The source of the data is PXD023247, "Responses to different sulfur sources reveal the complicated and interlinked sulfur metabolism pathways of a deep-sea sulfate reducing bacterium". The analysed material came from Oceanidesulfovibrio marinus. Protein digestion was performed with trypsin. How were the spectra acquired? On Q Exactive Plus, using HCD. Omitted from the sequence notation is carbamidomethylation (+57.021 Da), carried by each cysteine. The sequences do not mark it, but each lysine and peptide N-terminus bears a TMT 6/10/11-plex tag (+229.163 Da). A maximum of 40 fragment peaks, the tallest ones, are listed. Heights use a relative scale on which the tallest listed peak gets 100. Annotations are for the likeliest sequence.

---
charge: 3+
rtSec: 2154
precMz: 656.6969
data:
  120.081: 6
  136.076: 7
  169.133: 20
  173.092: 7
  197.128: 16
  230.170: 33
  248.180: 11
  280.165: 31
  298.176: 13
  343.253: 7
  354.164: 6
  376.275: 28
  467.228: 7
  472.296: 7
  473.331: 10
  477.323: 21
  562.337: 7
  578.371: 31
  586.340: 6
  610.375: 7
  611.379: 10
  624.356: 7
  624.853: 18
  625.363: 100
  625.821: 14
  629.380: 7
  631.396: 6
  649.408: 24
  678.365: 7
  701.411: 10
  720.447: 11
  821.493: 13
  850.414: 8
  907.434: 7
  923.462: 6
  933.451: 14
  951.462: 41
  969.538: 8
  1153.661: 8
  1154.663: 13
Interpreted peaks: y_1 +K at 376.28, y_2 +T at 477.32, y_3 +T at 578.37, y_4 +A at 649.41, y_5 +A at 720.45, y_6 +T at 821.49, b_4 at 678.37, b_6 +DG at 850.41, b_7 +T at 951.46, y_4-H2O at 631.40, b_7-H2O at 933.45, a_7 at 923.46, int. TPV-H2O at 280.17, int. TPV at 298.18, imm(F) at 120.08, intact tag at 230.17
Best candidate: SVFDDGTPVTAATTK (prob. 0.99)
Mods: only the fixed ones
Formula: C81[13C]8H144N18[15N]2O29
Error: +3.6 ppm
Explained intensity: 48%
Bond coverage: 9 of 14
Observed mass: 1967.069 Da
Stretches of unproven order: S1-D4, D5-G6, P8-V9